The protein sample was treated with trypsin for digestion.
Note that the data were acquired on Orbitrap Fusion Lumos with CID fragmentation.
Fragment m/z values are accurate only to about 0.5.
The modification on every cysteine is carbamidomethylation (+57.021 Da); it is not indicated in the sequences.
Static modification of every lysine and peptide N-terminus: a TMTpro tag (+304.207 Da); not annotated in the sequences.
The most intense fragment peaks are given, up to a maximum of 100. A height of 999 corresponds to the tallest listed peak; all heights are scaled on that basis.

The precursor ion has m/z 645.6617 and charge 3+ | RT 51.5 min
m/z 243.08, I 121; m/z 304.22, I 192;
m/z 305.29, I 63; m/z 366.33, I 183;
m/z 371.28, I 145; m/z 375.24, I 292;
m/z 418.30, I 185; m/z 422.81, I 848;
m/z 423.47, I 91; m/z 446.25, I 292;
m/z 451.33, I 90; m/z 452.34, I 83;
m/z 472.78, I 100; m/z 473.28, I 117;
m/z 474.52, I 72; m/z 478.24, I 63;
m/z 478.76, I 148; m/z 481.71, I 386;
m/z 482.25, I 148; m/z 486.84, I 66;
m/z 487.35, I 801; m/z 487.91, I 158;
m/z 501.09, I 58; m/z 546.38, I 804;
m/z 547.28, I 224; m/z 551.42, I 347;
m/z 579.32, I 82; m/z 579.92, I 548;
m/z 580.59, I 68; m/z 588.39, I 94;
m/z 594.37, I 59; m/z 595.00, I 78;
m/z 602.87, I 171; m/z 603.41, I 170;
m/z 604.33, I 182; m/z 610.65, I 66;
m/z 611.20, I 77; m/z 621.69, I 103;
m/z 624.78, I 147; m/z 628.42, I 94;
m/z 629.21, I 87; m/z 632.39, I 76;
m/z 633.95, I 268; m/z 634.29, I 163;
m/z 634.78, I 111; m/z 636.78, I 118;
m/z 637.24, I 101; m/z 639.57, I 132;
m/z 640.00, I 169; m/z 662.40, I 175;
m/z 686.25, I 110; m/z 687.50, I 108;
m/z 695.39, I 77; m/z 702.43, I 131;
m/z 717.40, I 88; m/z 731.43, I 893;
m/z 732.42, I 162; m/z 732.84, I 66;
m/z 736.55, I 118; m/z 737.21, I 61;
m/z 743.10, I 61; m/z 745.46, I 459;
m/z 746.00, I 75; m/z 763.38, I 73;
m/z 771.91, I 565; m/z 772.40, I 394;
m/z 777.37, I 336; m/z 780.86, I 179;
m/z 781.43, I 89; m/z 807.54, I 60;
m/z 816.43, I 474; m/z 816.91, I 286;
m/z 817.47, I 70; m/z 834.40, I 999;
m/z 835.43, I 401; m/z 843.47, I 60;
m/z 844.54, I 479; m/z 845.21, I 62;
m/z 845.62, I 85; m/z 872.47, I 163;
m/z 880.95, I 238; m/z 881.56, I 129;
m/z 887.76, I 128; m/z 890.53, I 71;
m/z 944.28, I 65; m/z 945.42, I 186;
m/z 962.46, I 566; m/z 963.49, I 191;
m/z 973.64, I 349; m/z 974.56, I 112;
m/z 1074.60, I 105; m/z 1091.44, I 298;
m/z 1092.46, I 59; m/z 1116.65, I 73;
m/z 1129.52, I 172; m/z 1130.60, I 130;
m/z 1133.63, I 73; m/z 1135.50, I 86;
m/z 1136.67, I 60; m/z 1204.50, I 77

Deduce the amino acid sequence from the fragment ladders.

For the precursor at m/z 645.6617 in charge state 3+, the neutral mass is 1933.963 Da.

The y ions, taken from the C-terminus, build up from water plus a proton (19.018):
y2 304.22: +285.20 = possibly E + R, or V + W
y3 375.24: +71.02 = A
y4 446.25: +71.01 = A
y5 547.28: +101.03 = T
y6 662.40: +115.12 = D
y7 777.37: +114.97 = D
y8 834.40: +57.03 = G
y9 962.46: +128.06 = Q
y10 1091.44: +128.98 = E
y11 1204.50: +113.06 = L/I
Subtracting the last y ion from MH+: 730.47 = a gap, left open

b series, N-terminal end first, starting from the mass of a proton (1.007):
b1 418.30: +417.29 = L/I with the terminal +304.21
b3 603.41: +185.11 = possibly A + N, or G + Q
b4 731.43: +128.02 = Q
b5 844.54: +113.11 = L/I
b6 973.64: +129.10 = E

Partial sequence: L[185.11 Da]QLEQGDDTAA[285.20 Da]. L stands for leucine or isoleucine, which have the same mass.

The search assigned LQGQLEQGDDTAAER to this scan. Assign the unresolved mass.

- QG: calculated 185.080, observed 185.11
- ER: calculated 285.144, observed 285.20
Total: 1933.967 Da calculated, 1933.963 Da from the precursor.

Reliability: confident
Marked peaks: 834.40 (y8+), 731.43 (b4+), 422.81 (b5++), 546.38 (b2+ or y10++), 487.35 (b6++), 962.46 (y9+), 771.91 (b12-H2O++), 579.92 (b8++), 844.54 (b5+), 816.43 (b13++), 745.46 (b11++), 835.43 (y8+ isotope), 481.71 (y9++), 973.64 (b6+), 551.42 (b7++), 777.37 (y7+), 1091.44 (y10+), 375.24 (y3+), 446.25 (y4+), 880.95 (b14++), 547.28 (y5+), 304.22 (y2+), 963.49 (y9+ isotope), 945.42 (y9-NH3+), 418.30 (b1+), 780.86 (b12++), 662.40 (y6+), 602.87 (y11++), 603.41 (b3+), 640.00 (parent-H2O+++), 732.42 (b4+ isotope), 736.55 (b11-H2O++), 974.56 (b6+ isotope), 628.42 (b9-H2O++), 1204.50 (y11+), 807.54 (b13-H2O++), 1092.46 (y10+ isotope)